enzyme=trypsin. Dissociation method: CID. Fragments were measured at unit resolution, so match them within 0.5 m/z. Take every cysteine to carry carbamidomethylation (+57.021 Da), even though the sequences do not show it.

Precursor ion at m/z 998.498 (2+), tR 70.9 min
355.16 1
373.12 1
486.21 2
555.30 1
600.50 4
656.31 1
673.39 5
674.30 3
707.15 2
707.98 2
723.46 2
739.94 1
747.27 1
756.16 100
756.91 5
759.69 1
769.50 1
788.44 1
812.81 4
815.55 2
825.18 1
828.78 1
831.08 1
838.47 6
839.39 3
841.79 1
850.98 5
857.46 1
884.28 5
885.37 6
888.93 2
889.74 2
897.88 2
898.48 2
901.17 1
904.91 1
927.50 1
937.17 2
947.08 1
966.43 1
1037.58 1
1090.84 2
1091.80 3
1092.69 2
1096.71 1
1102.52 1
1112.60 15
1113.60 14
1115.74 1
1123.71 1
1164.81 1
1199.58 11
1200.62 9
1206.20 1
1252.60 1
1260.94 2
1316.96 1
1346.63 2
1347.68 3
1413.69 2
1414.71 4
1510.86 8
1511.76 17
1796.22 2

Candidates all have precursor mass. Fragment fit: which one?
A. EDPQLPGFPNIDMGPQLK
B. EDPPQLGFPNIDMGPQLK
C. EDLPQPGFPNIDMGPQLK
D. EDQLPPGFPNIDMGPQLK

Answer: D

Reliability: high
Fragment matches: [(673.39, "y6"), (756.16, "y14 2+"), (812.81, "y15 2+"), (1112.60, "y10"), (1510.86, "y14"), (1511.76, "b14")]